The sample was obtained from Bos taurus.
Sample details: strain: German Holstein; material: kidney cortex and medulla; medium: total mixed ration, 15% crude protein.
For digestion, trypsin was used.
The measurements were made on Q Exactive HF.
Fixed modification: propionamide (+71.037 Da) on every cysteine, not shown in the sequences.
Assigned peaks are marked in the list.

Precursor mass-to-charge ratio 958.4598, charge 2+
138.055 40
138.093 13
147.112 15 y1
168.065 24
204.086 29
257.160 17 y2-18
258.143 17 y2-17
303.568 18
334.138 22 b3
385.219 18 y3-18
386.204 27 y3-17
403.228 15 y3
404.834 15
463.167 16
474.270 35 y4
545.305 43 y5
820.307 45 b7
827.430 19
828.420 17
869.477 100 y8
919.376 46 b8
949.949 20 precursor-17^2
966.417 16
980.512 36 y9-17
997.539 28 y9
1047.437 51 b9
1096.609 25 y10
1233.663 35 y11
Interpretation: FDAMSMHVQPQVAAQQK
Certainty: 99%
Other contenders: none close
Mods: none
Molecular formula: C82H130N24O25S2
Calculated mass: 1914.9080 Da
Precursor mass error: -1.6 ppm
Intensity explained: 74%
Backbone bonds with an ion: 9 of 16
Protein: Villin-1 (VIL1, Q3SZP7)
Position in protein: 375-391
Protein's organism: Bos taurus
Observed mass: 1914.905 Da